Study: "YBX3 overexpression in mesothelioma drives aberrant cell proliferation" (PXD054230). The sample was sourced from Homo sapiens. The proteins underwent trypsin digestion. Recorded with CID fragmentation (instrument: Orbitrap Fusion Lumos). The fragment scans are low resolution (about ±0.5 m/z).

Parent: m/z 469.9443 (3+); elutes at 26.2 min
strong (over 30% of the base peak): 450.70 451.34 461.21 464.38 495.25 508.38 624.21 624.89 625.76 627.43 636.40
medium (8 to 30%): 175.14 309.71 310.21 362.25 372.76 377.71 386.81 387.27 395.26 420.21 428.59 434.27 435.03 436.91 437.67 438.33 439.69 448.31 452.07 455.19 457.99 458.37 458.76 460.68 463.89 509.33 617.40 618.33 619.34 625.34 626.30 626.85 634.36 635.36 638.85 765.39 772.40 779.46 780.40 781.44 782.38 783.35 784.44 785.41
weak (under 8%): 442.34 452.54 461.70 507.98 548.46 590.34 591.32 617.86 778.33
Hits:
#1 [+304.2071]-TAASHQGK[+304.2071] | 0.98
Formula: C48[13C]14H104N14[15N]4O18 | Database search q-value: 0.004 | Protein match: Protein Daple (CCDC88C, Q9P219) | Order not fixed by the main ion series: T1-A3
Interpreted peaks: y1 (451.34) | y2 (508.38) | y3 (636.40) | b3 (548.46) | b4 (635.36) | b5 (772.40) | b5²⁺ (386.81) | b6²⁺ (450.70) | y1-NH3 (434.27) | y2 isotope (509.33)